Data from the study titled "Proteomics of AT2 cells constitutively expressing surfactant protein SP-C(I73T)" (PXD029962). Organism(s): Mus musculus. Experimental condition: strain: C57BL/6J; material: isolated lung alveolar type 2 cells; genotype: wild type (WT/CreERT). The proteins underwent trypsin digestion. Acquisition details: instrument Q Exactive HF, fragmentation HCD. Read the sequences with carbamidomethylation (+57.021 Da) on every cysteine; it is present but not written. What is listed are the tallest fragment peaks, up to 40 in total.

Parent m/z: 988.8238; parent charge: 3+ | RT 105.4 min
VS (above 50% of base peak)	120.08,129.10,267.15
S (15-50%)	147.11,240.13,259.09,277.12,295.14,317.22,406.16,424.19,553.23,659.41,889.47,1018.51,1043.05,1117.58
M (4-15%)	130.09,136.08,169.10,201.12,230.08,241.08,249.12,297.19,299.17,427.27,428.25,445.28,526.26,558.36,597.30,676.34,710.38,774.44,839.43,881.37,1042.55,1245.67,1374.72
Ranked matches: {"FFEEVNDPAKNDALEKVEDDTLQGLK": "secure, 99%"}
Mods: none
Formula: C130H202N32O47
Theoretical neutral mass: 2963.4400 Da
Share of listed intensity explained: 92%
Backbone bonds with an ion: 15 of 25
Precursor neutral mass: 2963.450 Da
Residues the ladder does not order: V5-D7, P8-L14, G24-L25
Peak assignments:
F immonium 120.08
y1-H2O 129.10
y1-NH3 130.09
y1 147.11
int. PA 169.10
int. ND 230.08
int. EE-H2O 241.08
int. FE-CO 249.12
int. EE 259.09
a2 267.15
int. FE 277.12
b2 295.14
int. PAK 297.19
int. LQG 299.17
y3 317.22
int. FEE 406.16
b3 424.19
y4-H2O 427.27
y4-NH3 428.25
y4 445.28
int. PAKND 526.26
b4 553.23
y5 558.36
int. PAKNDA 597.30
y6 659.41
y7 774.44
b7 881.37
y8 889.47
y9 1018.51
y19++ 1042.55
y19++ iso1 1043.05
y10 1117.58
y11 1245.67
y12 1374.72